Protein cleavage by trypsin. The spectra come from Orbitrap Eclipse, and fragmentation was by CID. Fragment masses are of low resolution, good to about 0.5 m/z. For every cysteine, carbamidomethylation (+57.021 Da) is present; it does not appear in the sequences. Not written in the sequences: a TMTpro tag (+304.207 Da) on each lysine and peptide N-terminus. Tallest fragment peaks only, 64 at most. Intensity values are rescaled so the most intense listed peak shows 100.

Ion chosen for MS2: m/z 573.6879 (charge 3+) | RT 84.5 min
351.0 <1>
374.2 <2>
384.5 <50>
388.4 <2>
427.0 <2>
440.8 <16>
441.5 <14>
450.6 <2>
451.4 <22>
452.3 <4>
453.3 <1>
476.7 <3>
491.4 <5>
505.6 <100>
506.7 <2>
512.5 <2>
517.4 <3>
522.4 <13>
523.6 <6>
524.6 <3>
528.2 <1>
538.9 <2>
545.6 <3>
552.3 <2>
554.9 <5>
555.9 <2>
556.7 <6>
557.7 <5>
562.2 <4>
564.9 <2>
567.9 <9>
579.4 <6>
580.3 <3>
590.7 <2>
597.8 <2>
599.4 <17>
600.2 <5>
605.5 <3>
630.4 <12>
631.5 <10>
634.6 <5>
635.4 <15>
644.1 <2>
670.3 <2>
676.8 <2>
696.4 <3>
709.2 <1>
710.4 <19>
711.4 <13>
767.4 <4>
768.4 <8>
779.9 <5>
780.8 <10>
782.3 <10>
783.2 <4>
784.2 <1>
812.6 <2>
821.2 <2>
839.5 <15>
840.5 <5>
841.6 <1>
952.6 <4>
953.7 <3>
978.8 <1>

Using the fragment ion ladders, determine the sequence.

Neutral precursor mass: 1718.042 Da, from m/z 573.6879 at charge 3+.

y fragments, read from the C-terminus, starting with one water and one proton (19.018):
y1 451.4: +432.4 = K(+304.21)
y2 522.4: +71.0 = A
y3 579.4: +57.0 = G
y4 710.4: +131.0 = M
y5 839.5: +129.1 = E
y6 952.6: +113.1 = L/I
From the final y ion to the whole peptide (MH+): 766.4 = a stretch that the mass alone does not identify

b series, N-terminal residue first, counted from a proton (1.007):
b2 517.4: +516.4 = a mass that would fit D + P, or L/I + V, after taking off the terminal +304.21
b3 630.4: +113.0 = L/I

Joining the ladders at b 630.4 and y 952.6: 137.1 = H

Sequence with mass gaps: [516.4]LHLEMGAK. L = Leu or Ile.

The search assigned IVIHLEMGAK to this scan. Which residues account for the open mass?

516.4 Da is [TMTpro]-IV, whose residues add up to 516.360.
Its calculated mass is 1718.041 Da, and the precursor gives 1718.042.

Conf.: 0.99
Peak identities:
451.4 y1
522.4 y2
579.4 y3
710.4 y4
839.5 y5
952.6 y6
476.7 y6 2+
517.4 b2
630.4 b3
384.5 b4 2+
440.8 b5 2+
505.6 b6 2+
599.4 b8 2+
567.9 p-H2O 3+
452.3 y1 iso1
840.5 y5 iso1
953.7 y6 iso1